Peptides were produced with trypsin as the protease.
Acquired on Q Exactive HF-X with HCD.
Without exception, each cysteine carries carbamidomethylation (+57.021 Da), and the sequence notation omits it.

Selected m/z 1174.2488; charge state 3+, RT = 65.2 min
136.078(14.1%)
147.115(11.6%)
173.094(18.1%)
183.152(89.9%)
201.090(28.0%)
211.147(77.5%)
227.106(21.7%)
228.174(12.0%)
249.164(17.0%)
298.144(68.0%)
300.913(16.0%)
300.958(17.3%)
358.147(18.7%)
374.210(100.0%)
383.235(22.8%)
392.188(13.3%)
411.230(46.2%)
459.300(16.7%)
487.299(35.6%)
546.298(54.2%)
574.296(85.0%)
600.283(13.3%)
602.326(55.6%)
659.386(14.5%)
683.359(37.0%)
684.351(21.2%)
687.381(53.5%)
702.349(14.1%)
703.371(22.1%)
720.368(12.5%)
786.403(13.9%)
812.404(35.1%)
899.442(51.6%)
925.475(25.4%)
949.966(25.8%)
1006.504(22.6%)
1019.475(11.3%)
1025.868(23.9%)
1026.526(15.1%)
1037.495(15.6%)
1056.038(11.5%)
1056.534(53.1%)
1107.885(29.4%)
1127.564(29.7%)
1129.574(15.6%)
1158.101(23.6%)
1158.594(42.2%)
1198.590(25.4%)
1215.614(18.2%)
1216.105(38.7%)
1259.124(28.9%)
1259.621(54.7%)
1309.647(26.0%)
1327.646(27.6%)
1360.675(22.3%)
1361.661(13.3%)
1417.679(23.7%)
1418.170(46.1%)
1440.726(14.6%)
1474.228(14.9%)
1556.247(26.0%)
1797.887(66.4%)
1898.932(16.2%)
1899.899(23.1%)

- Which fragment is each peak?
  [(147.115, "y1"), (546.298, "y5"), (683.359, "y6"), (812.404, "y7"), (925.475, "y8"), (1056.534, "y9"), (1127.564, "y10"), (1198.590, "y11"), (1327.646, "y12"), (1440.726, "y13"), (786.403, "y14 2+"), (1797.887, "y16"), (899.442, "y16 2+"), (1898.932, "y17"), (949.966, "y17 2+"), (1006.504, "y18 2+"), (1056.038, "y19 2+"), (1129.574, "y20 2+"), (1158.101, "y21 2+"), (1215.614, "y22 2+"), (1259.124, "y23 2+"), (1309.647, "y24 2+"), (1417.679, "y26 2+"), (1474.228, "y27 2+"), (201.090, "b2"), (298.144, "b3"), (411.230, "b4"), (574.296, "b5"), (687.381, "b6"), (228.174, "y2-H2O"), (173.094, "a2"), (383.235, "a4"), (659.386, "a6"), (183.152, "internal PI-CO"), (211.147, "internal PI"), (227.106, "internal EP"), (358.147, "internal PEM"), (374.210, "internal PIY"), (392.188, "internal YID"), (487.299, "internal PIYI"), (600.283, "internal PEMIE"), (602.326, "internal PIYID"), (136.078, "imm Y"), (1158.594, "y21 2+ 13C"), (1259.621, "y23 2+ 13C"), (1418.170, "y26 2+ 13C")]

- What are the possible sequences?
    AEPIYIDTTSN[+0.9840]GFVLTPEMIEAAMLEHGDQVK [95%]